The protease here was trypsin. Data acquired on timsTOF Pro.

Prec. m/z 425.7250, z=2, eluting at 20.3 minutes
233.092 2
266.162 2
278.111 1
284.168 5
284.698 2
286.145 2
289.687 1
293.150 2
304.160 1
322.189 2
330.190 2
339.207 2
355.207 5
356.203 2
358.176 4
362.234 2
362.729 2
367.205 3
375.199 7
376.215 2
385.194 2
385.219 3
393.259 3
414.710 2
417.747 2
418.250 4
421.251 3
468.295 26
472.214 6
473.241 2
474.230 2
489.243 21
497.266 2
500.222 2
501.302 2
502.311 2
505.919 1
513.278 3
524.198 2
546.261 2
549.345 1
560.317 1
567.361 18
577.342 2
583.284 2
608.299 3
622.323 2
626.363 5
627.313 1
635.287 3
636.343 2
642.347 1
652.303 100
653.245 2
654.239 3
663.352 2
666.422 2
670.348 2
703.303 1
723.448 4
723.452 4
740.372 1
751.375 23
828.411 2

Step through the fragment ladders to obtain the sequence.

The uncharged mass of the precursor at m/z 425.7250 (2+) is 849.435 Da.

In the y series, reading runs from the C-terminus and begins at water plus a proton (19.018):
y2 304.160: +285.142 = possibly E + R, or V + W
y3 375.199: +71.039 = A
y4 489.243: +114.044 = N
y5 652.303: +163.060 = Y
y6 751.375: +99.072 = V
Between the last y ion and the whole peptide (MH+): 99.07 = V

That gives VVYNA(285.142 Da); these steps do not settle the rest.

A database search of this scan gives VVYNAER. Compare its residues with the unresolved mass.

ER weighs 285.144, for the gap of 285.142.
Its calculated mass is 849.434 Da, and the precursor gives 849.435.

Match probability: 99%
Ions assigned:
| m/z | ion |
|---|---|
| 304.160 | y2 |
| 358.176 | y3-NH3 |
| 375.199 | y3 |
| 472.214 | y4-NH3 |
| 489.243 | y4 |
| 635.287 | y5-NH3 |
| 652.303 | y5 |
| 751.375 | y6 |